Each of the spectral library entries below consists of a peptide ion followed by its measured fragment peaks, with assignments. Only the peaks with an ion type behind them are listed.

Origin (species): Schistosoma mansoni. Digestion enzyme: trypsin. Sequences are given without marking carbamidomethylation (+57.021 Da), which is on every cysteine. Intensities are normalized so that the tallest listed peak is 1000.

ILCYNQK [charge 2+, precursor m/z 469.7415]
- 84.045; 51 <immonium Q-NH3>
- 84.081; 130 <immonium K-NH3>
- 86.097; 1000 <immonium L/I>
- 101.071; 20 <immonium Q>
- 129.102; 185 <y1-H2O>
- 130.087; 61 <y1-NH3>
- 133.043; 55 <immonium C(cam)>
- 136.076; 458 <immonium Y>
- 147.113; 134 <y1>
- 199.181; 188 <a2>
- 258.145; 33 <y2-NH3>
- 275.170; 21 <y2>
- 372.190; 35 <y3-NH3>
- 389.216; 63 <y3>
- 438.145; 49 <internal CYN>
- 552.280; 44 <y4>
- 712.306; 171 <y5>
- 825.396; 44 <y6>
Certainty: 99%

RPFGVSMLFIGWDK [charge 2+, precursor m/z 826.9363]
- 120.081; 1000 <immonium F>
- 129.102; 539 <y1-H2O>
- 130.086; 271 <y1-NH3>
- 147.113; 419 <y1>
- 159.091; 542 <immonium W>
- 262.139; 358 <y2>
- 448.218; 97 <y3>
- 505.239; 265 <y4>
- 644.349; 123 <b6>
- 775.395; 231 <b7>
- 888.475; 395 <b8>
- 1007.544; 362 <a9>
- 1035.546; 538 <b9>
- 1120.630; 409 <a10>
- 1148.627; 152 <b10>
- 1205.650; 418 <b11>
- 1506.765; 130 <b13>
- 1652.856; 336 <precursor>
Certainty: 99%

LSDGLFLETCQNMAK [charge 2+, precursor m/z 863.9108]
- 120.080; 245 <immonium F>
- 129.102; 86 <y1-H2O>
- 130.086; 38 <y1-NH3>
- 143.118; 41 <internal GL-CO>
- 147.113; 97 <y1>
- 171.113; 56 <internal GL>
- 173.129; 105 <a2>
- 183.113; 34 <b2-H2O>
- 201.124; 98 <b2>
- 218.150; 120 <y2>
- 233.165; 124 <internal LF-CO>
- 243.135; 44 <internal LE>
- 260.087; 257 <internal SDG>
- 261.160; 127 <internal LF>
- 286.140; 224 <internal DGL>
- 298.140; 39 <b3-H2O>
- 318.182; 106 <internal GLF>
- 345.177; 210 <a4>
- 349.191; 69 <y3>
- 355.162; 99 <b4-H2O>
- 373.171; 342 <b4>
- 403.139; 37 <internal CQN>
- 433.209; 45 <internal DGLF>
- 463.233; 187 <y4>
- 468.245; 42 <b5-H2O>
- 504.184; 63 <internal TCQN>
- 574.266; 38 <y5-NH3>
- 591.292; 67 <y5>
- 615.314; 91 <b6-H2O>
- 751.320; 207 <y6>
- 852.371; 634 <y7>
- 963.403; 143 <y8-H2O>
- 964.395; 70 <y8-NH3>
- 981.412; 1000 <y8>
- 1077.466; 62 <y9-NH3>
- 1094.496; 824 <y9>
- 1224.533; 74 <y10-NH3>
- 1241.567; 996 <y10>
Certainty: 99%

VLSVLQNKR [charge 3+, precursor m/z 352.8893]
- 84.045; 39 <immonium Q-NH3>
- 84.082; 211 <immonium K-NH3>
- 86.097; 1000 <immonium L/I>
- 87.056; 40 <immonium N>
- 101.071; 12 <immonium Q>
- 112.087; 13 <immonium R-NH3>
- 158.093; 26 <y1-NH3>
- 159.113; 464 <internal SV-CO>
- 173.129; 44 <internal LS-CO>
- 175.119; 227 <y1>
- 185.165; 333 <a2>
- 187.108; 115 <internal SV>
- 201.123; 45 <internal LS>
- 213.160; 66 <b2>
- 242.150; 28 <internal LQ>
- 282.182; 44 <b3-H2O>
- 300.192; 10 <b3>
- 303.214; 30 <y2>
- 329.704; 43 <y5²⁺>
- 379.239; 13 <y6²⁺>
- 400.231; 21 <y3-NH3>
- 417.257; 152 <y3>
- 527.306; 14 <y4-H2O>
- 528.291; 54 <y4-NH3>
- 545.316; 400 <y4>
- 641.372; 88 <y5-NH3>
- 658.401; 823 <y5>
- 757.468; 119 <y6>
- 844.503; 112 <y7>
Certainty: 99%

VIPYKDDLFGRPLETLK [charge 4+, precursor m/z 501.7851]
- 147.113; 403 <y1>
- 185.165; 1000 <a2>
- 213.160; 75 <b2>
- 242.187; 47 <y2-H2O>
- 260.197; 104 <y2>
- 361.246; 65 <y3>
- 490.283; 36 <y4>
- 537.784; 35 <b9-NH3²⁺>
- 619.272; 67 <internal PYKDD>
- 700.428; 61 <y6>
- 913.544; 73 <y8>
- 1060.613; 128 <y9>
- 1403.750; 86 <y12>
Certainty: 99%